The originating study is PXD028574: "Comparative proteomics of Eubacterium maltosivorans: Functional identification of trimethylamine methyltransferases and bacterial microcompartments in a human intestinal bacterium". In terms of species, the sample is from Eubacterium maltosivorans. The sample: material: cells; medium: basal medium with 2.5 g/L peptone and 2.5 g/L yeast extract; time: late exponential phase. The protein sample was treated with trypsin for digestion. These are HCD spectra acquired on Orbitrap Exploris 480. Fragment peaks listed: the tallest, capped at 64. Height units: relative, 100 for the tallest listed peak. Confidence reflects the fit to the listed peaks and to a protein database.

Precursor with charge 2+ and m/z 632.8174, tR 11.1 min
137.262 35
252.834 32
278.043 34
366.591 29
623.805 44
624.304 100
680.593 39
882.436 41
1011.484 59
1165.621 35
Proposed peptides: {"PREYSLENTR": 0.60, "something unlisted": 0.40}
Observed mass: 1263.620 Da
Ion assignments: 882.436 y7; 1011.484 y8 +E; 623.805 prec-H2O(2+); 624.304 prec-NH3(2+)